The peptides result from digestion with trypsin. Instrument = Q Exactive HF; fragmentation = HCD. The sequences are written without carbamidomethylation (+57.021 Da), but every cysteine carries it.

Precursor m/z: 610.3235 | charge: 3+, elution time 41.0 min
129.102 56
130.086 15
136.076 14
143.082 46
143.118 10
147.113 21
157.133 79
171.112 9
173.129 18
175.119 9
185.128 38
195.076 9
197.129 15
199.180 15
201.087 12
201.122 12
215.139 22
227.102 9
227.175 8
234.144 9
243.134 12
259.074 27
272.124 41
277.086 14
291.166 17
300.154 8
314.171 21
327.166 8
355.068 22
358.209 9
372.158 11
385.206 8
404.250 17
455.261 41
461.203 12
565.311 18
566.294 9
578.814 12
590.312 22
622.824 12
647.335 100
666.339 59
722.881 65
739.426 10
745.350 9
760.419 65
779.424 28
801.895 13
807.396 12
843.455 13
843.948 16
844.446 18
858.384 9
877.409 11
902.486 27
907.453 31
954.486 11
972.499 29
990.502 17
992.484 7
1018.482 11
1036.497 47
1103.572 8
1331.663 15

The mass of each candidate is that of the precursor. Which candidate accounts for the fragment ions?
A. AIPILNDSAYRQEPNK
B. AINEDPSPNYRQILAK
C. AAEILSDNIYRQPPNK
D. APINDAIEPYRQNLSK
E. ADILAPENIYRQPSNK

Chosen: C (AAEILSDNIYRQPPNK). b and y ions matched in the spectrum: 3 for A, 2 for B, 15 for C, 2 for D and 2 for E.

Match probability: 0.99
Ions assigned: 722.881: y12++, 666.339: y11++, 129.102: y1-H2O+, 143.082: b2+, 272.124: b3+, 455.261: y4+, 779.424: y13++, 902.486: y7+, 147.113: y1+, 314.171: int(AEI), 844.446: y14++ 13C, 565.311: y9++, 843.948: y14++, 130.086: y1-NH3+, 1331.663: y11+, 136.076: Imm-Y, 622.824: y10++, 739.426: y6+, 566.294: y5-NH3+, 358.209: y3+, 385.206: b4+